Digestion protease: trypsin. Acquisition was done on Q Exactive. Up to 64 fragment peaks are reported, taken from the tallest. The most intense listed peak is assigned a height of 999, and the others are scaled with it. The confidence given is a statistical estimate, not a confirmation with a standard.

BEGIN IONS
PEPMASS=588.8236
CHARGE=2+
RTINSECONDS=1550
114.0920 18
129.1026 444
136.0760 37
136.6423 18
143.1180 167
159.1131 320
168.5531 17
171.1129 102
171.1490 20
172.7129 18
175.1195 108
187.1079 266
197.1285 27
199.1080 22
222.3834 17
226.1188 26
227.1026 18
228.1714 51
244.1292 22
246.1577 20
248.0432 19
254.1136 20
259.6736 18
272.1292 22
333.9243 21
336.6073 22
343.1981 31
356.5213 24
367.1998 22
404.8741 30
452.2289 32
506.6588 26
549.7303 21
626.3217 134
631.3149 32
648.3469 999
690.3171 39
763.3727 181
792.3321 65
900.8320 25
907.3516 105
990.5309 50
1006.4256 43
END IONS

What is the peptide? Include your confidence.
SVVKDPVYNR (99%)

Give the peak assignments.
y1 175.1195 | y3 452.2289 | y5 648.3469 | y6 763.3727 | y8 990.5309 | b2 187.1079 | y5-NH3 631.3149 | a2 159.1131 | int PV 197.1285 | int VK 228.1714 | int KD 244.1292 | int VKD 343.1981 | Y immonium 136.0760

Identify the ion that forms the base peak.
The peak at m/z 648.3469 belongs to y5, i.e. the last 5 residues (PVYNR), charge 1+.

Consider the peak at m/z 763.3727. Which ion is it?
The m/z 763.3727 peak is y6, meaning the last 6 residues (DPVYNR), charge 1+.

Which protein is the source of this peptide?
Fumarate hydratase (TPE_2044, S6A161, Treponema pedis), residues 109 to 118.

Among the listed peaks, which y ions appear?
y1, y3, y5, y6 and y8.